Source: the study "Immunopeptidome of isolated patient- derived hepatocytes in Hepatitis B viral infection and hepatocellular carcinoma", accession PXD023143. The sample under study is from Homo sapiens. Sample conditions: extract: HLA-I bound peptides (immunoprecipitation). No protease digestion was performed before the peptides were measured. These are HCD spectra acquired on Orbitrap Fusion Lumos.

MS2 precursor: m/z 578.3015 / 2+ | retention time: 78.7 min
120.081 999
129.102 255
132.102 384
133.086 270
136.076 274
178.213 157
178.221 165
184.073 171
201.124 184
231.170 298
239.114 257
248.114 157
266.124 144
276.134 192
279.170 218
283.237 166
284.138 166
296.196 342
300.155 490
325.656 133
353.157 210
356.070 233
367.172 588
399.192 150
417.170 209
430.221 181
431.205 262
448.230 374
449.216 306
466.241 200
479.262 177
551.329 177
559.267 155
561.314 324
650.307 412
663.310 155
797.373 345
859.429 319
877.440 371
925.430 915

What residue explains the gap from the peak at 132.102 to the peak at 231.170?
Taking the difference yields 99.068, in agreement with valine (V), residue mass 99.068.

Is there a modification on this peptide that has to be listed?
No.

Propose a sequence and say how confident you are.
* THQPWFQVL, 99%

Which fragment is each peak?
120.08 → imm F
925.43 → b7+
367.17 → b3+
650.31 → b5+
132.10 → y1+
797.37 → b6+
231.17 → y2+
431.21 → internal PWF
239.11 → b2+
559.27 → internal QPWF
399.19 → b6++
325.66 → b5++